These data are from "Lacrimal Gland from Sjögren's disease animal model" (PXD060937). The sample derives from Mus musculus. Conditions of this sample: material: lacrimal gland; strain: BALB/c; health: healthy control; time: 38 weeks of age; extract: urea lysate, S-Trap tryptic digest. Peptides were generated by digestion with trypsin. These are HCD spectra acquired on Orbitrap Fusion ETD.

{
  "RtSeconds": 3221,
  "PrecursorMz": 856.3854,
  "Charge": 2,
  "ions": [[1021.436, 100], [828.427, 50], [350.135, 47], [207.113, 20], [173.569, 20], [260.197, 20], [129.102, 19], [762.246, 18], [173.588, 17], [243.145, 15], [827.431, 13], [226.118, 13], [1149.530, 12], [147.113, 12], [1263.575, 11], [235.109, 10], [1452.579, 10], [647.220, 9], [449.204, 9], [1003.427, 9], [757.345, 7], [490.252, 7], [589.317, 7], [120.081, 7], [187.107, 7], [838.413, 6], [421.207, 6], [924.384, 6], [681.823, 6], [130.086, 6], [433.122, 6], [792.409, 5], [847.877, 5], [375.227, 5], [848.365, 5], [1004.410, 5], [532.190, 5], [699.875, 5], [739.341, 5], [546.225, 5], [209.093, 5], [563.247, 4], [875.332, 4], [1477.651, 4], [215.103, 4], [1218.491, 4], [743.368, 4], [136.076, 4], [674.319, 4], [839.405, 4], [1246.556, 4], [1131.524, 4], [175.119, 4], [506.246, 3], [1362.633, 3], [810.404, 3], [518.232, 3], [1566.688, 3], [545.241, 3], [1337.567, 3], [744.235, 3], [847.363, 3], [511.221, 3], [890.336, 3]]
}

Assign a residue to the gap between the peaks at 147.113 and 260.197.
Subtraction gives 113.084, which matches the residue mass of leucine or isoleucine (L/I) (113.084).

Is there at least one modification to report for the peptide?
Yes, list methylthio (MMTS) blocking on C9.

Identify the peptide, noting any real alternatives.
SFDVNKPGC(+45.99)EVDDLK - firm

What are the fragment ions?
immonium F: 120.081
y1-H2O: 129.102
y1-NH3: 130.086
y1: 147.113
internal DV-CO: 187.107
a2: 207.113
internal DV: 215.103
b2: 235.109
internal NK: 243.145
y2: 260.197
b3: 350.135
y3: 375.227
a4: 421.207
internal PGC(+45.99)E: 433.122
b4: 449.204
y4: 490.252
y9²⁺: 511.221
internal PGC(+45.99)EV: 532.190
b5-H2O: 545.241
b5-NH3: 546.225
b5: 563.247
y5: 589.317
internal PGC(+45.99)EVD: 647.220
b6-NH3: 674.319
y12²⁺: 681.823
y13²⁺: 739.341
p-NH3²⁺: 847.877
y8: 924.384
y9-H2O: 1003.427
y9-NH3: 1004.410
y9: 1021.436
y10-H2O: 1131.524
y10: 1149.530
y11-NH3: 1246.556
y11: 1263.575
b12: 1337.567
y12: 1362.633
b13: 1452.579
y13: 1477.651

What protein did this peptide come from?
Eukaryotic translation initiation factor 2 subunit 3, X-linked (Eif2s3x, Q9Z0N1), residues 261 to 275 (shared; other genes: 1).

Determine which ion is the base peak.
The ion y9 accounts for m/z 1021.436: the last 9 residues (PGCEVDDLK), charge 1+.

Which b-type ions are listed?
b2, b3, b4, b5, b12 and b13.

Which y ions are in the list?
y1, y2, y3, y4, y5, y8, y9, y10, y11, y12 and y13.